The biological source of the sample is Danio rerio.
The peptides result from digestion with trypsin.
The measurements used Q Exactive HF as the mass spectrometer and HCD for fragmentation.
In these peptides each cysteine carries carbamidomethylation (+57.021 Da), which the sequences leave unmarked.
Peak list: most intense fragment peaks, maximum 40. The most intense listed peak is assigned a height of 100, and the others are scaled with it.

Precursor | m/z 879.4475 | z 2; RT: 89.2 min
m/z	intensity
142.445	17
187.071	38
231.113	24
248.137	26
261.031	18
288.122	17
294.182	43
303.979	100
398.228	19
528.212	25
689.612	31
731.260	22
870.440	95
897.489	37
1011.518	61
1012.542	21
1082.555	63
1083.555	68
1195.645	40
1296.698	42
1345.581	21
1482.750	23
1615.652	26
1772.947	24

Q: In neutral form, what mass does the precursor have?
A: 1756.880 Da, found by subtracting 1.00728 from the m/z and multiplying the difference by 2.

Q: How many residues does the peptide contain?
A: It has 15 residues.

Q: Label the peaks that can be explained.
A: 294.182 y2, 897.489 y7, 1011.518 y8, 1082.555 y9, 1195.645 y10, 1296.698 y11, 1482.750 y13, 248.137 a2, 870.440 prec-18^2, 187.071 internal GE, 1083.555 y9 iso1

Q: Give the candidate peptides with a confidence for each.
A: QFGETLANSQFLQFK
How sure: 0.99

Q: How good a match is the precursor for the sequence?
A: The expected m/z is 879.4465, making the error +1.1 ppm.

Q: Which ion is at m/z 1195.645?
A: The ion y10 gives the peak at m/z 1195.645; it corresponds to the last 10 residues (LANSQFLQFK), charge 1+.